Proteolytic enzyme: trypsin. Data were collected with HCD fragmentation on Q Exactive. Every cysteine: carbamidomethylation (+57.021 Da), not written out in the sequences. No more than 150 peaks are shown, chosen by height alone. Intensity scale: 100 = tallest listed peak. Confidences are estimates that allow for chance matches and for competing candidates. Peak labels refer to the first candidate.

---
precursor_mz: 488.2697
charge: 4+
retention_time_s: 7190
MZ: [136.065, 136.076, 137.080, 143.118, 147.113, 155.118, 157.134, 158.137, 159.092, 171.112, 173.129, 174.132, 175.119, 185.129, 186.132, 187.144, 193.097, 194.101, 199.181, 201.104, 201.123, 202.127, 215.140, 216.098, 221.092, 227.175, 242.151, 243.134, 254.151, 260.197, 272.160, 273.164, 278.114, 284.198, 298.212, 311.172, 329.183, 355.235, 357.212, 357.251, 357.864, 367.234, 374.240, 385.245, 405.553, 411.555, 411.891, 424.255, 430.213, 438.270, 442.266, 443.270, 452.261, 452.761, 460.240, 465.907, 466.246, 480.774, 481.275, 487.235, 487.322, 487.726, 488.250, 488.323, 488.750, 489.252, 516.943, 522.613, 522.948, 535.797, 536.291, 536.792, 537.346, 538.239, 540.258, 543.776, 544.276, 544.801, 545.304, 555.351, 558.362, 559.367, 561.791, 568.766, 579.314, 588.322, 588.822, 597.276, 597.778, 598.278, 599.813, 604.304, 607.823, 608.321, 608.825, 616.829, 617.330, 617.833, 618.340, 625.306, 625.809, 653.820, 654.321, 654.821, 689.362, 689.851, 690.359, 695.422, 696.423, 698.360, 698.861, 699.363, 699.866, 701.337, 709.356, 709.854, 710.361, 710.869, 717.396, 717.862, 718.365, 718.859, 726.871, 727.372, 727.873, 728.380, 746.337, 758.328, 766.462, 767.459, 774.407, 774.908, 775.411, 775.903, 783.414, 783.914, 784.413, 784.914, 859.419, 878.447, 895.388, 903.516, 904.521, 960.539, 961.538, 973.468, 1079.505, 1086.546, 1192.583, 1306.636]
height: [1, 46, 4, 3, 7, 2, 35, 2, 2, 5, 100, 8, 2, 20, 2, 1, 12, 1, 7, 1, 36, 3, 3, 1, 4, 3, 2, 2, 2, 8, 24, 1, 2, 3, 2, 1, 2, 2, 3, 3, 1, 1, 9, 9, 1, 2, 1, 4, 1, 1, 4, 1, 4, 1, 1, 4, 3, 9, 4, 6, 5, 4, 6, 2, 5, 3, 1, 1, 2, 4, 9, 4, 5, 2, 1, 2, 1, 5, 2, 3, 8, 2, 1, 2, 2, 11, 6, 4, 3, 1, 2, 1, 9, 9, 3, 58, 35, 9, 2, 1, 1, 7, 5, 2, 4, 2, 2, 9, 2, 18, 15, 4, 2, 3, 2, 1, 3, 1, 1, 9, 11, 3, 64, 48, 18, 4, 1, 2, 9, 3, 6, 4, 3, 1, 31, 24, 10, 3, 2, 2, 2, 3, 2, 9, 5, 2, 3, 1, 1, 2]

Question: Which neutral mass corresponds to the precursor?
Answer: 1949.050 Da, calculated as (m/z − 1.00728) × 4.

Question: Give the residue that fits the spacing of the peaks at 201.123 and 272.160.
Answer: Here the gap is 71.037, a match for alanine (A) with its residue mass of 71.037.

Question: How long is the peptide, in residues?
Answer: Residue count: 19.

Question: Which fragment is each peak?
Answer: 147.113 = y1; 260.197 = y2; 374.240 = y3; 558.362 = y5; 695.422 = y6; 766.462 = y7; 903.516 = y8; 452.261 = y8++; 960.539 = y9; 480.774 = y9++; 544.801 = y10++; 588.322 = y11++; 616.829 = y12++; 411.555 = y12+++; 698.360 = y13++; 465.907 = y13+++; 726.871 = y14++; 783.414 = y15++; 522.613 = y15+++; 201.123 = b2; 272.160 = b3; 385.245 = b4; 555.351 = b6; 357.212 = y3-NH3; 536.291 = y10-NH3++; 579.314 = y11-H2O++; 607.823 = y12-H2O++; 608.321 = y12-NH3++; 689.362 = y13-H2O++; 689.851 = y13-NH3++; 717.862 = y14-H2O++; 774.407 = y15-H2O++; 254.151 = b3-H2O; 367.234 = b4-H2O; 173.129 = a2; 357.251 = a4; 143.118 = int. VA-CO; 157.134 = int. AI-CO; 171.112 = int. VA; 185.129 = int. AI; 193.097 = int. GY-CO; 199.181 = int. II-CO; 216.098 = int. SQ; 221.092 = int. GY; 227.175 = int. II; 278.114 = int. GYG; 284.198 = int. VAI; 298.212 = int. AII; 355.235 = int. AIIG; 136.076 = Y immonium; 137.080 = Y immonium M+1; 158.137 = int. AI-CO M+1; 174.132 = a2 M+1; 186.132 = int. AI M+1; 194.101 = int. GY-CO M+1; 202.127 = b2 M+1; 273.164 = b3 M+1; 411.891 = y12+++ M+1; 452.761 = y8++ M+1; 466.246 = y13+++ M+1; 481.275 = y9++ M+1; 522.948 = y15+++ M+1; 536.792 = y10-NH3++ M+1; 545.304 = y10++ M+1; 559.367 = y5 M+1; 588.822 = y11++ M+1; 608.825 = y12-NH3++ M+1; 617.330 = y12++ M+1; 617.833 = y12++ M+2; 618.340 = y12++ M+3; 690.359 = y13-NH3++ M+1; 696.423 = y6 M+1; 698.861 = y13++ M+1; 699.363 = y13++ M+2; 699.866 = y13++ M+3; 718.365 = y14-H2O++ M+1; 727.372 = y14++ M+1; 727.873 = y14++ M+2; 728.380 = y14++ M+3; 767.459 = y7 M+1; 774.908 = y15-H2O++ M+1; 775.411 = y15-H2O++ M+2; 783.914 = y15++ M+1; 784.413 = y15++ M+2; 784.914 = y15++ M+3; 904.521 = y8 M+1; 961.538 = y9 M+1

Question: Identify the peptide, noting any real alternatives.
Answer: {"TVAIIGYGSQGHAHALNLK": "high, 99%"}

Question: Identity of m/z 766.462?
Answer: The peak at m/z 766.462 belongs to y7, i.e. the last 7 residues (AHALNLK), charge 1+.